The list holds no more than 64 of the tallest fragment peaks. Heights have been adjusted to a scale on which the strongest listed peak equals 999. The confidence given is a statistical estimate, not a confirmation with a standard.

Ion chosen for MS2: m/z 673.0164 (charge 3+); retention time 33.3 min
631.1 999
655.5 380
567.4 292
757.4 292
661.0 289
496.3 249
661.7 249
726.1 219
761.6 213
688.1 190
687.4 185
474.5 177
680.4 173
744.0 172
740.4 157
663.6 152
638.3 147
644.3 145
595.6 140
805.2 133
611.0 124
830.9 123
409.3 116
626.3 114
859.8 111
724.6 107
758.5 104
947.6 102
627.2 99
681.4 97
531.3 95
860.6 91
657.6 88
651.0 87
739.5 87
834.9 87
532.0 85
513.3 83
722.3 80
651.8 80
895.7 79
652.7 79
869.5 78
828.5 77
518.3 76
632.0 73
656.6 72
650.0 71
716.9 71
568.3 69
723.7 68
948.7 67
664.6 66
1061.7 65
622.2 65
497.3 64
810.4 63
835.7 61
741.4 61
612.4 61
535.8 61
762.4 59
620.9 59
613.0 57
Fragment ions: {"y_3": 409.3, "y_9^2": 474.5, "y_4": 496.3, "y_4 isotope": 497.3, "b_5-18": 513.3, "b_5 or y_10^2": 531.3, "b_10^2": 535.8, "y_5": 567.4, "y_5 isotope": 568.3, "y_11^2": 595.6, "b_12^2": 613.0, "b_6-18": 626.3, "y_12^2": 631.1, "b_6": 644.3, "y_6": 680.4, "y_6 isotope": 681.4, "y_13^2": 687.4, "b_14-18^2": 716.9, "b_14^2": 726.1, "b_7-17": 740.4, "b_7-17 isotope": 741.4, "y_14^2": 744.0, "b_7": 757.4, "b_7 isotope": 758.5, "b_15^2": 761.6, "b_16^2": 805.2, "b_8-18": 810.4, "b_8": 828.5, "b_17-18^2": 869.5, "y_9": 947.6, "y_9 isotope": 948.7, "y_10": 1061.7}
Likeliest peptide: EESNALLAQNPGLIASFSR (99%)
Chemical formula: C87H141N25O30 | Mass error: -0.1 ppm | Matched intensity: 58% | Bond coverage: 11 of 18 | Precursor neutral mass: 2016.027 Da

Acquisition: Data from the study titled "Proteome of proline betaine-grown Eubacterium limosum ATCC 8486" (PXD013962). Organism of origin: Eubacterium limosum. Sample details: strain: ATCC 8486; material: cells; medium: defined medium with 50 mM proline betaine; treatment: growth substrate proline betaine. Proteolytic enzyme: trypsin. The spectra were recorded on Orbitrap Fusion. Low-resolution MS/MS; allow 0.5 m/z on fragment masses.